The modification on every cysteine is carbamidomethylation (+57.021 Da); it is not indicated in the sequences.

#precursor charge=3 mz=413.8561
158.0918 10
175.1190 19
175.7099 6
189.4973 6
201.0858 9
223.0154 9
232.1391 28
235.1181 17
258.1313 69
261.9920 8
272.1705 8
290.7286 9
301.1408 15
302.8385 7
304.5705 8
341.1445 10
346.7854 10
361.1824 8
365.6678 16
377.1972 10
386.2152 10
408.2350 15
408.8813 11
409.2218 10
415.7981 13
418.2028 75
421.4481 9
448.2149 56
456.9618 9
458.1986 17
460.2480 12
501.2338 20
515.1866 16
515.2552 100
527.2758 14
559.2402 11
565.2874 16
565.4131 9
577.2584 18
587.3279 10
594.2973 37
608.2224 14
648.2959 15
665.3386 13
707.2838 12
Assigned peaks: {"175.1190": "y1", "232.1391": "y2", "361.1824": "y3", "418.2028": "y4", "515.2552": "y5", "258.1313": "y5²⁺", "158.0918": "y1-NH3", "707.2838": "b7-H2O", "341.1445": "internal PGEG"}
Sequences that fit:
1) VPHSCGSPGEGR - 90%
Molecular formula: C49H78N18O18S | Bonds covered: 5 of 11 | Taxon: Homo sapiens | Precursor neutral mass: 1238.546 Da | Order not shown by the fragments: V1-S7

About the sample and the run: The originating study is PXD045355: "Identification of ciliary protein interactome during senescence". Material from Homo sapiens was analysed. Experimental condition: strain: RPTEC/TERT1; material: renal proximal tubular epithelial cells; genotype: APEX2 only; extract: streptavidin enrichment of biotinylated proteins. Protease: trypsin. Analysis was carried out on Q Exactive.